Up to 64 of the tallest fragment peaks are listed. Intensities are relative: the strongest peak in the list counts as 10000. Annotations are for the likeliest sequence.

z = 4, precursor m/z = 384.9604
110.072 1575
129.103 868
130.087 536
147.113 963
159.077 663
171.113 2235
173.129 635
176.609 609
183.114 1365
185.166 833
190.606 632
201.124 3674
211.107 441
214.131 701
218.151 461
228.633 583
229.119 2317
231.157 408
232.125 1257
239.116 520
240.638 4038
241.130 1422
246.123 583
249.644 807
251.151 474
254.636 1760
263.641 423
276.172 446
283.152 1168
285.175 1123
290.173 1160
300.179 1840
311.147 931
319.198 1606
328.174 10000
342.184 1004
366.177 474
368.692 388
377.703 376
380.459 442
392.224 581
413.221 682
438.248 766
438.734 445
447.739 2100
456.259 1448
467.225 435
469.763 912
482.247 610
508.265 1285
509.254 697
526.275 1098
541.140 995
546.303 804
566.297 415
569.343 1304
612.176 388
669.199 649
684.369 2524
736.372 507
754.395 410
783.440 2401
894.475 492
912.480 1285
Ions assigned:
y1 147.11
y2 218.15
y3 319.20
y4 456.26
y4++ 228.63
y5 569.34
y5++ 285.18
y6 684.37
y7 783.44
y7++ 392.22
y8 912.48
b2 214.13
b3 328.17
b5 526.28
b5++ 263.64
y1-H2O 129.10
y1-NH3 130.09
y2-NH3 201.12
y4-H2O 438.25
y5-H2O++ 276.17
y8-H2O 894.48
y8-H2O++ 447.74
b3-NH3 311.15
b5-H2O 508.27
b5-H2O++ 254.64
b7-H2O 736.37
b7-H2O++ 368.69
a3 300.18
p-H2O++++ 380.46
internal VE-H2O 211.11
internal VE 229.12
internal HT 239.12
internal LH 251.15
internal DLH 366.18
internal DLHT 467.23
immonium H 110.07
Likeliest peptide: RGNPTVEVDLHTAK
Chance of being right: 0.99
Elemental formula: C65H109N21O22
Monoisotopic mass: 1535.8056 Da
Precursor error: +4.5 ppm
From protein: Beta-enolase (ENO3, P13929)
Position in protein: 15-28
Precursor neutral mass: 1535.812 Da
Order not fixed by the main ion series: R1-G2, P4-T5

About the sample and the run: The sample derives from Homo sapiens. Fragmentation mode: HCD.